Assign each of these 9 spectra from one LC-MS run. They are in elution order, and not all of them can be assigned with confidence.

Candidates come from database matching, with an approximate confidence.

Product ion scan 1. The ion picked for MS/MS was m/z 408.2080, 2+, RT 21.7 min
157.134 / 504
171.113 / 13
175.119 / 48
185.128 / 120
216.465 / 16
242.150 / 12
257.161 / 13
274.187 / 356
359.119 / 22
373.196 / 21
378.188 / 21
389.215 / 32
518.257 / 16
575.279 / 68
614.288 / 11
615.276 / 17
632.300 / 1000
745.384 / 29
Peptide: no reliable match
Observed mass: 814.401 Da
Some peaks fit a peptide that may have been co-isolated: ALGGEDVR (2+), giving y1 175.119, b2 185.128, b3 242.150, y2 274.187, y3 389.215, y4 518.257, y5 575.279, y6 632.300, y7 745.384

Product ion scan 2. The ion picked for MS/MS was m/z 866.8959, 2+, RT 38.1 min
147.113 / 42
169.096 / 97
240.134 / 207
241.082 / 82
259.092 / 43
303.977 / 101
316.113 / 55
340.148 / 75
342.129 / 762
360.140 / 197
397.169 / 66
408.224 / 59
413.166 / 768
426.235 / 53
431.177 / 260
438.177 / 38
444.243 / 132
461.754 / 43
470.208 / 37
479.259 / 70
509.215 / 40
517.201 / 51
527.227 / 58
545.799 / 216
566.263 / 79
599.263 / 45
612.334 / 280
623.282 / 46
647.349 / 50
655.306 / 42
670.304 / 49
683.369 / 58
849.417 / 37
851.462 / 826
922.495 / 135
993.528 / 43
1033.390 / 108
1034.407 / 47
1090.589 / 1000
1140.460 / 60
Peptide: unidentified
Observed mass: 1731.777 Da

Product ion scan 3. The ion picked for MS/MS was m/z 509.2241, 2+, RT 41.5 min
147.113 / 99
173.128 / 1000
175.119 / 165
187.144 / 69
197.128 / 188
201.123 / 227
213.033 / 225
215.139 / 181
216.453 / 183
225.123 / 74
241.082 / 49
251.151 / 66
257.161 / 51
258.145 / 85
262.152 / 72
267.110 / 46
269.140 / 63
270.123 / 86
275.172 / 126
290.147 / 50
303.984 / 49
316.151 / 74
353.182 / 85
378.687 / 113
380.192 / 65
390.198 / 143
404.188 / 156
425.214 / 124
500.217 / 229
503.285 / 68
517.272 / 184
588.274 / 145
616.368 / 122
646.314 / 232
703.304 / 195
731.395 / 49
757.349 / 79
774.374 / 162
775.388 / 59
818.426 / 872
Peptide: QWDYYSR
Confidence: fairly high
Mods: none; Intensity explained: 15%; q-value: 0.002; Observed mass: 1016.434 Da
Fragment matches:
147.113 / 99 "unknown"
173.128 / 1000 "unknown"
175.119 / 165 "y1"
187.144 / 69 "unknown"
197.128 / 188 "unknown"
201.123 / 227 "unknown"
213.033 / 225 "unknown"
215.139 / 181 "unknown"
216.453 / 183 "unknown"
225.123 / 74 "unknown"
241.082 / 49 "unknown"
251.151 / 66 "unknown"
257.161 / 51 "unknown"
258.145 / 85 "unknown"
262.152 / 72 "y2"
267.110 / 46 "unknown"
269.140 / 63 "unknown"
270.123 / 86 "unknown"
275.172 / 126 "unknown"
290.147 / 50 "unknown"
303.984 / 49 "unknown"
316.151 / 74 "unknown"
353.182 / 85 "unknown"
378.687 / 113 "unknown"
380.192 / 65 "unknown"
390.198 / 143 "unknown"
404.188 / 156 "unknown"
425.214 / 124 "y3"
500.217 / 229 "precursor-H2O++"
503.285 / 68 "unknown"
517.272 / 184 "unknown"
588.274 / 145 "y4"
616.368 / 122 "unknown"
646.314 / 232 "unknown"
703.304 / 195 "y5"
731.395 / 49 "unknown"
757.349 / 79 "unknown"
774.374 / 162 "unknown"
775.388 / 59 "unknown"
818.426 / 872 "unknown"

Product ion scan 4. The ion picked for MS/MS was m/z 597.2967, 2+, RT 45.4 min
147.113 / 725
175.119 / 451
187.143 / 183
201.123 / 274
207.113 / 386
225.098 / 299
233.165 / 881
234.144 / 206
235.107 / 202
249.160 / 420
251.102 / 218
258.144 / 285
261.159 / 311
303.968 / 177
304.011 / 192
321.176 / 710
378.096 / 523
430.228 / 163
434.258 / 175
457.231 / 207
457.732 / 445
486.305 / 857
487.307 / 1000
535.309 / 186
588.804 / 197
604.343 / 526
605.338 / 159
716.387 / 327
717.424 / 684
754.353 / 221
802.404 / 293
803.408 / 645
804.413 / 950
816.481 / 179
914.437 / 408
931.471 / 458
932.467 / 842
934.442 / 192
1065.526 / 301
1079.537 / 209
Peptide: DDM[Oxidation]VLSTIQR
Confidence: fairly high
Mods: oxidation on M3; Intensity explained: 14%; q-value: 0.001; Observed mass: 1192.579 Da
Fragment matches:
147.113 / 725 "unknown"
175.119 / 451 "y1"
187.143 / 183 "unknown"
201.123 / 274 "unknown"
207.113 / 386 "unknown"
225.098 / 299 "unknown"
233.165 / 881 "unknown"
234.144 / 206 "unknown"
235.107 / 202 "unknown"
249.160 / 420 "unknown"
251.102 / 218 "unknown"
258.144 / 285 "unknown"
261.159 / 311 "unknown"
303.968 / 177 "unknown"
304.011 / 192 "unknown"
321.176 / 710 "unknown"
378.096 / 523 "b3"
430.228 / 163 "unknown"
434.258 / 175 "unknown"
457.231 / 207 "unknown"
457.732 / 445 "unknown"
486.305 / 857 "unknown"
487.307 / 1000 "unknown"
535.309 / 186 "unknown"
588.804 / 197 "unknown"
604.343 / 526 "y5"
605.338 / 159 "unknown"
716.387 / 327 "unknown"
717.424 / 684 "y6"
754.353 / 221 "unknown"
802.404 / 293 "unknown"
803.408 / 645 "unknown"
804.413 / 950 "unknown"
816.481 / 179 "unknown"
914.437 / 408 "unknown"
931.471 / 458 "unknown"
932.467 / 842 "unknown"
934.442 / 192 "unknown"
1065.526 / 301 "unknown"
1079.537 / 209 "unknown"

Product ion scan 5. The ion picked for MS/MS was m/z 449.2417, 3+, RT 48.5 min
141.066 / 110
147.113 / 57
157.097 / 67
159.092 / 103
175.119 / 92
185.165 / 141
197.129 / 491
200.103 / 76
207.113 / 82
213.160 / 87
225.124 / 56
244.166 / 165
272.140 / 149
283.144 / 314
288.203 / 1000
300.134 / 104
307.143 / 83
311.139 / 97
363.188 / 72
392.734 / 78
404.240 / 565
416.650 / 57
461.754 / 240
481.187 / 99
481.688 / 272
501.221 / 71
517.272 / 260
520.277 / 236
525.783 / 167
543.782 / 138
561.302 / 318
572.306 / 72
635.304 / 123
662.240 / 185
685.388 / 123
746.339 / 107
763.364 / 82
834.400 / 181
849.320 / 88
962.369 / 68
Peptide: no confident match
Observed mass: 1344.703 Da

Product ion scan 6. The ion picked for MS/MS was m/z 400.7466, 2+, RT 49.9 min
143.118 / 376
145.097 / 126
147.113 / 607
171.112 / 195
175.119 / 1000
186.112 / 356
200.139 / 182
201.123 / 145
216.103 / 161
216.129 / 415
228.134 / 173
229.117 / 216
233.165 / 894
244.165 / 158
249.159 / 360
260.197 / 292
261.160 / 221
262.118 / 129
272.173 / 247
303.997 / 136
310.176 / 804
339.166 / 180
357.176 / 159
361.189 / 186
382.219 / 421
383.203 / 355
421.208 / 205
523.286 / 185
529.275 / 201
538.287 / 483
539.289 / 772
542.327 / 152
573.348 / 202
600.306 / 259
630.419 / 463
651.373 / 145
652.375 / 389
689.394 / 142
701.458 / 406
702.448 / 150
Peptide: DLQALLK
Confidence: low
Observed mass: 799.479 Da
Fragment matches:
143.118 / 376 "unknown"
145.097 / 126 "unknown"
147.113 / 607 "y1"
171.112 / 195 "unknown"
175.119 / 1000 "unknown"
186.112 / 356 "unknown"
200.139 / 182 "unknown"
201.123 / 145 "a2"
216.103 / 161 "unknown"
216.129 / 415 "unknown"
228.134 / 173 "unknown"
229.117 / 216 "b2"
233.165 / 894 "unknown"
244.165 / 158 "unknown"
249.159 / 360 "unknown"
260.197 / 292 "y2"
261.160 / 221 "unknown"
262.118 / 129 "unknown"
272.173 / 247 "unknown"
303.997 / 136 "unknown"
310.176 / 804 "unknown"
339.166 / 180 "b3-H2O"
357.176 / 159 "b3"
361.189 / 186 "unknown"
382.219 / 421 "unknown"
383.203 / 355 "unknown"
421.208 / 205 "unknown"
523.286 / 185 "b5-H2O"
529.275 / 201 "unknown"
538.287 / 483 "unknown"
539.289 / 772 "unknown"
542.327 / 152 "unknown"
573.348 / 202 "unknown"
600.306 / 259 "unknown"
630.419 / 463 "unknown"
651.373 / 145 "unknown"
652.375 / 389 "unknown"
689.394 / 142 "unknown"
701.458 / 406 "unknown"
702.448 / 150 "unknown"

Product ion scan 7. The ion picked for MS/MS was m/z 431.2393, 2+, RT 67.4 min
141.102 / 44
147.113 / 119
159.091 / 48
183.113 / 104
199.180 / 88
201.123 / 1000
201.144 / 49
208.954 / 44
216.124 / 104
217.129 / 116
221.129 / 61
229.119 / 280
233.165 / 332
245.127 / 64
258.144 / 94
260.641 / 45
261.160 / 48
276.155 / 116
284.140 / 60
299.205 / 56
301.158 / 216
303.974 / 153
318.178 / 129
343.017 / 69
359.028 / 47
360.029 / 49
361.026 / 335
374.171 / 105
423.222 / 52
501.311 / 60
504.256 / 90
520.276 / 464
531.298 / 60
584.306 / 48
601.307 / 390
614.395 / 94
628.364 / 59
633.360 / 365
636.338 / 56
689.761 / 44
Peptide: DILPFEK
Confidence: fairly high
Mods: none; Intensity explained: 47%; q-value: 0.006; Observed mass: 860.464 Da
Fragment matches:
141.102 / 44 "unknown"
147.113 / 119 "y1"
159.091 / 48 "unknown"
183.113 / 104 "unknown"
199.180 / 88 "unknown"
201.123 / 1000 "a2"
201.144 / 49 "unknown"
208.954 / 44 "unknown"
216.124 / 104 "unknown"
217.129 / 116 "unknown"
221.129 / 61 "unknown"
229.119 / 280 "b2"
233.165 / 332 "unknown"
245.127 / 64 "PF internal"
258.144 / 94 "y2-H2O"
260.641 / 45 "y4++"
261.160 / 48 "unknown"
276.155 / 116 "y2"
284.140 / 60 "unknown"
299.205 / 56 "unknown"
301.158 / 216 "unknown"
303.974 / 153 "unknown"
318.178 / 129 "unknown"
343.017 / 69 "unknown"
359.028 / 47 "unknown"
360.029 / 49 "unknown"
361.026 / 335 "unknown"
374.171 / 105 "PFE internal"
423.222 / 52 "y3"
501.311 / 60 "unknown"
504.256 / 90 "unknown"
520.276 / 464 "y4"
531.298 / 60 "unknown"
584.306 / 48 "unknown"
601.307 / 390 "unknown"
614.395 / 94 "unknown"
628.364 / 59 "unknown"
633.360 / 365 "y5"
636.338 / 56 "unknown"
689.761 / 44 "unknown"

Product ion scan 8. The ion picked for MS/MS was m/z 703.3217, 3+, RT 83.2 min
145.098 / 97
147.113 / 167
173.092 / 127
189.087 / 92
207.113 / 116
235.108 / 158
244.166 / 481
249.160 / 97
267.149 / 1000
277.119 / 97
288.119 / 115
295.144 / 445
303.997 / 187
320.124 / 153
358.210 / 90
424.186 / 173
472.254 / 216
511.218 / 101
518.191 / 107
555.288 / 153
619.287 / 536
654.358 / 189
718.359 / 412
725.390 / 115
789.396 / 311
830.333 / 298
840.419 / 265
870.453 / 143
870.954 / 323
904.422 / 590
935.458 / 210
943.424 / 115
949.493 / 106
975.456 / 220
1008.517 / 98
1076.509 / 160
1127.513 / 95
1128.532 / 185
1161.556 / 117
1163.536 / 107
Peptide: unidentified
Observed mass: 2106.943 Da

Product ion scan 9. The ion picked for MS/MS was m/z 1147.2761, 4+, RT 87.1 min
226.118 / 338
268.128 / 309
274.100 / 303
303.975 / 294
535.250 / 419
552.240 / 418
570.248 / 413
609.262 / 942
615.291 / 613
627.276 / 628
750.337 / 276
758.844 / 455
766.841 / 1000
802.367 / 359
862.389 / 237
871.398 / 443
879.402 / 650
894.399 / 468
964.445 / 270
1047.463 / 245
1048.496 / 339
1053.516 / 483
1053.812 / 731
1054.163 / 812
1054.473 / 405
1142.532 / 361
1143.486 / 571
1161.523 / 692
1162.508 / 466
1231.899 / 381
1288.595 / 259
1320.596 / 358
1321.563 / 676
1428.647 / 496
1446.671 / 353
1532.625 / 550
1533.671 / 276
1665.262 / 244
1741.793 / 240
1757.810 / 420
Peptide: unassigned
Observed mass: 4585.075 Da

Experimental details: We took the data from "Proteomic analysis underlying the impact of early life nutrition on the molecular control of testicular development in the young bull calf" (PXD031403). The sample was sourced from Bos taurus. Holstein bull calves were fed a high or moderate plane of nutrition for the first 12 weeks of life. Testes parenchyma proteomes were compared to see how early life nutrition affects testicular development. The protease here was trypsin. The fragmentation method was HCD, and the measurements were made on Q Exactive.